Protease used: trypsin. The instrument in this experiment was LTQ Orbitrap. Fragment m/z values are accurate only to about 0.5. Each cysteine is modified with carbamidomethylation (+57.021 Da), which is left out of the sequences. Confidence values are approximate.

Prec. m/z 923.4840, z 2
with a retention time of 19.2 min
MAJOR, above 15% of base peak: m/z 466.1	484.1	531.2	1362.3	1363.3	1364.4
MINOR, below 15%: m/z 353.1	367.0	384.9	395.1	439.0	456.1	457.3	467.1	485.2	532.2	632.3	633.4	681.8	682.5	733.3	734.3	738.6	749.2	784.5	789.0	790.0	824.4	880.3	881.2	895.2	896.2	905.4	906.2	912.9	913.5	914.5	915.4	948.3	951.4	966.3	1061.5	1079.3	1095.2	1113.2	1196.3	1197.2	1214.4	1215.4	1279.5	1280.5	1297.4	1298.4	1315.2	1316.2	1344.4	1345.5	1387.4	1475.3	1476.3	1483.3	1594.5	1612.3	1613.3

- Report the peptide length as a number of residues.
  Peptide length = 18 residues.

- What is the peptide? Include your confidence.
  VVATIPGEQAFTTPAESK [99%]

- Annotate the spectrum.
  y5 at 531.2, y6 at 632.3, y7 at 733.3, y8 at 880.3, y13 at 1362.3, y13++ at 681.8, y14++ at 738.6, y15++ at 789.0, y16++ at 824.4, b5 at 484.1, b10 at 966.3, b12 at 1214.4, y13-H2O at 1344.4, b5-H2O at 466.1, b13-H2O at 1297.4, a5 at 456.1, precursor-H2O++ at 914.5, b5-H2O isotope at 467.1, b5 isotope at 485.2, y5 isotope at 532.2, y7 isotope at 734.3, y8 isotope at 881.2, b12 isotope at 1215.4, b13-H2O isotope at 1298.4, y13 isotope at 1363.3